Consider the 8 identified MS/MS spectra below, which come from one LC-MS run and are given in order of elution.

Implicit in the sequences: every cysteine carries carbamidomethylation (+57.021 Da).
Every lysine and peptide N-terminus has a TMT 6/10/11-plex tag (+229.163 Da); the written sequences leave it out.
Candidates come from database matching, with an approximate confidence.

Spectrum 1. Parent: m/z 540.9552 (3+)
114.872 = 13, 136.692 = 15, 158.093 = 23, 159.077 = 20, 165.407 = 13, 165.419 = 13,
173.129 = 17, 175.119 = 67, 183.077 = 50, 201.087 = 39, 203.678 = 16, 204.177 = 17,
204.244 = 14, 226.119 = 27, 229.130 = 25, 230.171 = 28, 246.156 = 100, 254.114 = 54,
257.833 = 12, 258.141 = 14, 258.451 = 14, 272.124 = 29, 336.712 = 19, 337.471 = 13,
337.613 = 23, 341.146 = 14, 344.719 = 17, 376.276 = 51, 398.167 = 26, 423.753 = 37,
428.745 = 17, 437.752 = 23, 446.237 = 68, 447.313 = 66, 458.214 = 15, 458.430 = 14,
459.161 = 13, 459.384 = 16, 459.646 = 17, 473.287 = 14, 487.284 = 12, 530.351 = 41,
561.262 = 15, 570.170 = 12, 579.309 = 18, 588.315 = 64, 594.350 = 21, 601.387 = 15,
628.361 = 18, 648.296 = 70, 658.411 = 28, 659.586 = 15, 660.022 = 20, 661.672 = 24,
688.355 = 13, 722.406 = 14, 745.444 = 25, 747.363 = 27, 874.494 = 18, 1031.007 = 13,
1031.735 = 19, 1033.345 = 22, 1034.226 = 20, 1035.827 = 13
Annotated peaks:
m/z 175.12: y1
m/z 246.16: y2
m/z 446.24: y4
m/z 561.26: y5
m/z 648.30: y6
m/z 747.36: y7
m/z 874.49: b7
m/z 437.75: b7++
m/z 487.28: b8++
m/z 588.32: b10++
m/z 688.36: b12++
m/z 158.09: y1-NH3
m/z 229.13: y2-NH3
m/z 628.36: b4-NH3
m/z 428.75: b7-H2O++
m/z 579.31: b10-H2O++
m/z 254.11: internal AEA-H2O
m/z 272.12: internal AEA
m/z 230.17: cleaved tag
Interpretation: RTASAGTVSDAEAR, good, 90%
Mods: only the fixed ones
Theoretical neutral mass: 1619.8430 Da
Intensity explained: 42%
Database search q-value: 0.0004
Protein match: Ras association (RalGDS/AF-6) and pleckstrin homology domains 1 (Raph1, F2Z3U3)
Taxon: Mus musculus
Order taken from the database: R1-T7, A11-E12

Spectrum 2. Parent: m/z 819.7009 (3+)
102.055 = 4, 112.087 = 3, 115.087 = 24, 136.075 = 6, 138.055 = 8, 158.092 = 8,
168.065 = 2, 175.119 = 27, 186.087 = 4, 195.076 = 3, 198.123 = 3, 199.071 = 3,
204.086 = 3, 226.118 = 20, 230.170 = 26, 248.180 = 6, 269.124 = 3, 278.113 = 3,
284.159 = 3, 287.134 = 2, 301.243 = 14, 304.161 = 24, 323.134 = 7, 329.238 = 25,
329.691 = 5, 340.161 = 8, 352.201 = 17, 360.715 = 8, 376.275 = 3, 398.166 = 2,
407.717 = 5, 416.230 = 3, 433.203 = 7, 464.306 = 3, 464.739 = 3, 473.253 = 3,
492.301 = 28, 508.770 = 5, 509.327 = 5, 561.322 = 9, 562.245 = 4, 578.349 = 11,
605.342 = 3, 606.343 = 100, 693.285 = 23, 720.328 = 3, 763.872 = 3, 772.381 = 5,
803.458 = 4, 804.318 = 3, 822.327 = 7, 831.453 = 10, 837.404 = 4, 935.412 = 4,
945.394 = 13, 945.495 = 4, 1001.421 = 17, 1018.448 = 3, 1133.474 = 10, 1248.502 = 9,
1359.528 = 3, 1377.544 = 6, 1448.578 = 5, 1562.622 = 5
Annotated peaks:
m/z 175.12: y1
m/z 304.16: y2
m/z 433.20: y3
m/z 562.25: y4
m/z 693.29: y5
m/z 822.33: y6
m/z 935.41: y7
m/z 329.24: b1
m/z 492.30: b2
m/z 606.34: b3
m/z 831.45: b5
m/z 945.50: b6
m/z 158.09: y1-NH3
m/z 287.13: y2-NH3
m/z 804.32: y6-H2O
m/z 1018.45: y8-CH4SO
m/z 1133.47: y9-CH4SO
m/z 1248.50: y10-CH4SO
m/z 1377.54: y11-CH4SO
m/z 1448.58: y12-CH4SO
m/z 1562.62: y13-CH4SO
m/z 301.24: a1
m/z 464.31: a2
m/z 578.35: a3
m/z 803.46: a5
m/z 186.09: internal NA
m/z 198.12: internal PQ-CO
m/z 226.12: internal PQ
m/z 278.11: internal YN
m/z 340.16: internal NPQ
m/z 102.06: imm(E)
m/z 112.09: imm(R-NH3)
m/z 136.08: imm(Y)
m/z 230.17: cleaved tag
Interpretation: VYNPQNAEDDM(ox)IEMEEER, good, 90%
Mods: oxidation on M11
Theoretical neutral mass: 2456.0675 Da
Intensity explained: 70%
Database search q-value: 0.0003
Protein match: Nucleobindin-2 (Nucb2, P81117)
Taxon: Mus musculus
Order taken from the database: P4-Q5, A7-M11

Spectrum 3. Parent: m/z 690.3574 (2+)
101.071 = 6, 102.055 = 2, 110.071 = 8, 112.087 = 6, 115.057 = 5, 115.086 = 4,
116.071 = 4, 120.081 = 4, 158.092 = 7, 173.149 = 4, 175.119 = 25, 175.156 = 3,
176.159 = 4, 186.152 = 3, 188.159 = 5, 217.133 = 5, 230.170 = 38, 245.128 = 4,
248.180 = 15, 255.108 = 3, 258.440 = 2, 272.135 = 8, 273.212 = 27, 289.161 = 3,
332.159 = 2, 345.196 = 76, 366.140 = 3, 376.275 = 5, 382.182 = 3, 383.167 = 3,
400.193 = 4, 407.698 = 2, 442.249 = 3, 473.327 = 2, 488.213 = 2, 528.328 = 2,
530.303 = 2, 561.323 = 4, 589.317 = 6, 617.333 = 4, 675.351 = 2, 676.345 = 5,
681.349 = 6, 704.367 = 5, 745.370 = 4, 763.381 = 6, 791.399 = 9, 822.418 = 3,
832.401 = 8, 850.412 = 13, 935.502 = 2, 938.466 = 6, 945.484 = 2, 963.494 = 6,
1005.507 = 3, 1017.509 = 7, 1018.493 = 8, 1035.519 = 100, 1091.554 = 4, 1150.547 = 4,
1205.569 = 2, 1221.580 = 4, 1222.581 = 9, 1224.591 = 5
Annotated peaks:
m/z 175.12: y1
m/z 289.16: y2
m/z 530.30: y4
m/z 617.33: y5
m/z 704.37: y6
m/z 791.40: y7
m/z 938.47: y8
m/z 1035.52: y9
m/z 345.20: b1
m/z 442.25: b2
m/z 589.32: b3
m/z 676.35: b4
m/z 763.38: b5
m/z 850.41: b6
m/z 963.49: b7
m/z 1091.55: b8
m/z 158.09: y1-NH3
m/z 272.14: y2-NH3
m/z 400.19: y3-NH3
m/z 1017.51: y9-H2O
m/z 1018.49: y9-NH3
m/z 745.37: b5-H2O
m/z 832.40: b6-H2O
m/z 945.48: b7-H2O
m/z 561.32: a3
m/z 822.42: a6
m/z 935.50: a7
m/z 681.35: precursor-H2O++
m/z 217.13: internal PF-CO
m/z 245.13: internal PF
m/z 332.16: internal PFS
m/z 101.07: imm(Q)
m/z 112.09: imm(R-NH3)
m/z 120.08: imm(F)
m/z 230.17: cleaved tag
Interpretation: DPFSSSLQNR, firm, 99%
Mods: only the fixed ones
Theoretical neutral mass: 1378.7044 Da
Intensity explained: 74%
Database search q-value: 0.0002
Order taken from the database: none

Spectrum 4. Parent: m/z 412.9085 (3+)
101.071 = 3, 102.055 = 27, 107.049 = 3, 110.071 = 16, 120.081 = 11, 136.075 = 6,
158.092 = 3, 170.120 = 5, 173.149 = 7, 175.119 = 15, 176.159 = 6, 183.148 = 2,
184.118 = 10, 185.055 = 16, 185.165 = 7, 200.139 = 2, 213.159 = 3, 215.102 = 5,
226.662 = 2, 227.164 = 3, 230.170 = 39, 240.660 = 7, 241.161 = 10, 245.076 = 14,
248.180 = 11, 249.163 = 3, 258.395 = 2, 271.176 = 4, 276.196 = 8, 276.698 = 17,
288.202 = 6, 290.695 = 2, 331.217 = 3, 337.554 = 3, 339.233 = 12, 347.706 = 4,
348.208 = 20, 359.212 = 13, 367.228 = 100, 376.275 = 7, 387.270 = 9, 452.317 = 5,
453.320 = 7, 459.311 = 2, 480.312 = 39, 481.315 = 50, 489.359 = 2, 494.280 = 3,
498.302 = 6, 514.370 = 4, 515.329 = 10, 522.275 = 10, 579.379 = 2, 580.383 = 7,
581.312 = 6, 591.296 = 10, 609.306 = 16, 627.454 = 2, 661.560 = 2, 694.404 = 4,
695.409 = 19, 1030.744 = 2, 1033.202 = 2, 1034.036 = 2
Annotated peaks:
m/z 175.12: y1
m/z 288.20: y2
m/z 387.27: y3
m/z 515.33: y4
m/z 359.21: b1
m/z 522.28: b2
m/z 609.31: b3
m/z 158.09: y1-NH3
m/z 271.18: y2-NH3
m/z 498.30: y4-NH3
m/z 591.30: b3-H2O
m/z 331.22: a1
m/z 494.28: a2
m/z 581.31: a3
m/z 101.07: imm(Q)
m/z 102.06: imm(E)
m/z 136.08: imm(Y)
m/z 230.17: cleaved tag
Interpretation: EYSLQVLR, firm, 99%
Mods: only the fixed ones
Theoretical neutral mass: 1235.7077 Da
Intensity explained: 29%
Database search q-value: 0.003
Protein match: Serine hydroxymethyltransferase, mitochondrial (Shmt2, Q9CZN7)
Taxon: Mus musculus
Order taken from the database: none

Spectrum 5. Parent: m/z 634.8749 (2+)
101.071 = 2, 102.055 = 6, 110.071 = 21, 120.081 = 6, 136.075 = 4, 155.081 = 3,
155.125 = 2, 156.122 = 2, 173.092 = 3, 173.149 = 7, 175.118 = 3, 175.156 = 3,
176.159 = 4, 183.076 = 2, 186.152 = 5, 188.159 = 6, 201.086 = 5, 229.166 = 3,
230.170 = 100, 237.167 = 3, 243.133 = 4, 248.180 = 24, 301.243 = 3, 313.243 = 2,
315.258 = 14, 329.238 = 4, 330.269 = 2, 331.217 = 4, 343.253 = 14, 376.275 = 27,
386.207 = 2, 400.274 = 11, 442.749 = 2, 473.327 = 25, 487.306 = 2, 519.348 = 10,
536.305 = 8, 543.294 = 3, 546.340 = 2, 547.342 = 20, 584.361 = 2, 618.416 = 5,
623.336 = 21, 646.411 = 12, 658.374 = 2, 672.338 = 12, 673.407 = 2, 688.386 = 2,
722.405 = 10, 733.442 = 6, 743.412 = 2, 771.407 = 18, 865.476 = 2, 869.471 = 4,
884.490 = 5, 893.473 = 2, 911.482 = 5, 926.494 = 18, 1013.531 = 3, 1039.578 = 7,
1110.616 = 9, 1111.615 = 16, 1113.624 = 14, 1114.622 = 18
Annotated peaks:
m/z 376.28: y1
m/z 536.31: y2
m/z 623.34: y3
m/z 722.41: y4
m/z 869.47: y5
m/z 926.49: y6
m/z 343.25: b1
m/z 400.27: b2
m/z 547.34: b3
m/z 646.41: b4
m/z 733.44: b5
m/z 893.47: b6
m/z 315.26: a1
m/z 519.35: a3
m/z 618.42: a4
m/z 865.48: a6
m/z 120.08: imm(F)
m/z 230.17: cleaved tag
Interpretation: LGFVSCK, firm, 99%
Mods: only the fixed ones
Theoretical neutral mass: 1267.7364 Da
Intensity explained: 51%
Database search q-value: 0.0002
Protein match: Tyrosine--tRNA ligase, cytoplasmic (Yars1, Q91WQ3)
Taxon: Mus musculus
Order taken from the database: none

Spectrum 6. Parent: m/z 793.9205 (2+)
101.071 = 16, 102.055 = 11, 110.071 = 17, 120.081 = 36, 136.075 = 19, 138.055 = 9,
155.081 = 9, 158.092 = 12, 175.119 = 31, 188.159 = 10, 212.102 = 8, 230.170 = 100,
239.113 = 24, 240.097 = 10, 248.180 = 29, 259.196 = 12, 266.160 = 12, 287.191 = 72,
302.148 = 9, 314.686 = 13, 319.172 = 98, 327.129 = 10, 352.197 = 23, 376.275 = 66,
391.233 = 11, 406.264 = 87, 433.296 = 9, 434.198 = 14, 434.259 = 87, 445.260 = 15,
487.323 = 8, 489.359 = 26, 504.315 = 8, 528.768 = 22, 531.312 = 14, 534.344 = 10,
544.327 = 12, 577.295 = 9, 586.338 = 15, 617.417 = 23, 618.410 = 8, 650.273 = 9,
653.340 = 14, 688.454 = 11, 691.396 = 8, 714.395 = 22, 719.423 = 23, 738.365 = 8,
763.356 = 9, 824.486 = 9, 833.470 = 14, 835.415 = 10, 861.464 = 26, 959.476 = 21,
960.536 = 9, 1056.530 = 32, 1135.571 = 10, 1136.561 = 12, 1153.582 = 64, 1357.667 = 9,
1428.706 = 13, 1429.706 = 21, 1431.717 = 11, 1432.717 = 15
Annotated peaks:
m/z 175.12: y1
m/z 319.17: y3
m/z 434.20: y4
m/z 650.27: y6
m/z 763.36: y7
m/z 959.48: y9
m/z 1056.53: y10
m/z 528.77: y10++
m/z 1153.58: y11
m/z 577.30: y11++
m/z 287.19: b1
m/z 434.26: b2
m/z 531.31: b3
m/z 824.49: b6
m/z 158.09: y1-NH3
m/z 302.15: y3-NH3
m/z 1135.57: y11-H2O
m/z 1136.56: y11-NH3
m/z 259.20: a1
m/z 406.26: a2
m/z 391.23: internal PPPV
m/z 504.32: internal PPPVL
m/z 102.06: imm(E)
m/z 120.08: imm(F)
m/z 230.17: cleaved tag
Interpretation: GFPPPVLSEDGSR, firm, 99%
Mods: only the fixed ones
Theoretical neutral mass: 1585.8303 Da
Intensity explained: 57%
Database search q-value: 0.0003
Protein match: Myoferlin (Myof, Q69ZN7)
Taxon: Mus musculus
Order taken from the database: P5-V6, S8-E9, G11-S12

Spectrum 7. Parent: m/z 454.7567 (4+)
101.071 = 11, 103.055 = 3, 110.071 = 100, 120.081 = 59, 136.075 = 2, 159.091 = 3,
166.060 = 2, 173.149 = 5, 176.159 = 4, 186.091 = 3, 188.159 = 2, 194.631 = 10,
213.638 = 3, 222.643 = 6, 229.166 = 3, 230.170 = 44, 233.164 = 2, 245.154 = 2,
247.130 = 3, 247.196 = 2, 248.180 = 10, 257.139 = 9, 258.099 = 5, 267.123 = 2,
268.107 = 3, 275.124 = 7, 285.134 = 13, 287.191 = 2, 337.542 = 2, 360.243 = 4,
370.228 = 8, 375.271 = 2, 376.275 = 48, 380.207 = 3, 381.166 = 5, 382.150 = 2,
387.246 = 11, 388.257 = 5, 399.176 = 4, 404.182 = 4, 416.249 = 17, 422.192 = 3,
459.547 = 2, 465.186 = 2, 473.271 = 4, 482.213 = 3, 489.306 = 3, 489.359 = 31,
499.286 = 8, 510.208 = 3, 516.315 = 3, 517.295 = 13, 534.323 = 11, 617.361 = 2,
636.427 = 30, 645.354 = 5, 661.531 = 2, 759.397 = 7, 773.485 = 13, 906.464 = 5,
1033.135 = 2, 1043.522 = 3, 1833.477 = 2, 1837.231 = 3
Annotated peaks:
m/z 376.28: y1
m/z 489.36: y2
m/z 636.43: y3
m/z 773.49: y4
m/z 387.25: y4++
m/z 416.25: b1
m/z 517.30: b2
m/z 645.35: b3
m/z 759.40: b4
m/z 906.46: b5
m/z 1043.52: b6
m/z 499.29: b2-H2O
m/z 388.26: a1
m/z 489.31: a2
m/z 617.36: a3
m/z 247.13: internal HH-CO
m/z 257.14: internal FH-CO
m/z 275.12: internal HH
m/z 285.13: internal FH
m/z 399.18: internal NFH
m/z 422.19: internal FHH
m/z 101.07: imm(Q)
m/z 110.07: imm(H)
m/z 120.08: imm(F)
m/z 159.09: imm(W)
m/z 230.17: cleaved tag
Interpretation: WTQNFHHFLK, firm, 99%
Mods: only the fixed ones
Theoretical neutral mass: 1814.9986 Da
Intensity explained: 77%
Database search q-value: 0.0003
Protein match: Mitogen-activated protein kinase kinase kinase kinase 2 (Map4k2, Q61161)
Taxon: Mus musculus
Order taken from the database: none

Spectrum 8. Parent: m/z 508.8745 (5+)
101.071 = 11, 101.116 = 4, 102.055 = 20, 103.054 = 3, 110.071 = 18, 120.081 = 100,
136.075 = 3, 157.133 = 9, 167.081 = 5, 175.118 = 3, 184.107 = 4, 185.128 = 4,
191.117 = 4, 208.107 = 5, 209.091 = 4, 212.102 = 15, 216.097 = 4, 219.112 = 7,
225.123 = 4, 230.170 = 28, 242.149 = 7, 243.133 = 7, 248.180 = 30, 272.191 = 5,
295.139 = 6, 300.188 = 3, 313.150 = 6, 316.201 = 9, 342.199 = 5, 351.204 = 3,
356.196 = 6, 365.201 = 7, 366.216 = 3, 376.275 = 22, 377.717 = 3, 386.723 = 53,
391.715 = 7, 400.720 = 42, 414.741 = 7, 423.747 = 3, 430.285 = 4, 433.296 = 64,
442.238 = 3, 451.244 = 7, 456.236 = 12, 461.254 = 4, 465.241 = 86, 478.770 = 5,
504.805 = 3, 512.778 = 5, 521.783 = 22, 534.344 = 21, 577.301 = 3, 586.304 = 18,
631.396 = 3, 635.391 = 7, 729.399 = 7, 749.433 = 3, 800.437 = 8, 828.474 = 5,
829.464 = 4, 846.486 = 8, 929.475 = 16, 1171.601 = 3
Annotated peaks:
m/z 376.28: y1
m/z 433.30: y2
m/z 534.34: y3
m/z 635.39: y4
m/z 749.43: y5
m/z 846.49: y6
m/z 423.75: y6++
m/z 430.29: b2
m/z 366.22: y5-H2O++
m/z 828.47: y6-H2O
m/z 829.46: y6-NH3
m/z 414.74: y6-H2O++
m/z 478.77: y7-H2O++
m/z 729.40: b5-CH4SO
m/z 800.44: b6-CH4SO
m/z 929.48: b7-CH4SO
m/z 1171.60: b9-CH4SO
m/z 295.14: internal PNT-H2O
m/z 313.15: internal PNT
m/z 101.07: imm(Q)
m/z 102.06: imm(E)
m/z 120.08: imm(F)
m/z 230.17: cleaved tag
Interpretation: VTTM(ox)DAELEFAIQPNTTGK, good, 90%
Mods: oxidation on M4
Theoretical neutral mass: 2539.3246 Da
Intensity explained: 45%
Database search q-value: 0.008
Order taken from the database: V1-T2, T3-Q13

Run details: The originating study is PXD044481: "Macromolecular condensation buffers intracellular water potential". The sample comes from Mus musculus. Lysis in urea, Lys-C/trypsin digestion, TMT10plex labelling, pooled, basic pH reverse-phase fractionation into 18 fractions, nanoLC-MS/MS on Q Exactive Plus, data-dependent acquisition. Sample conditions: material: primary lung fibroblasts; tmt channels: control, hypoosmotic, hyperosmotic, low temperature, high temperature (duplicates) mixed in one run. Digestion enzyme: trypsin. Method used for fragmentation: HCD.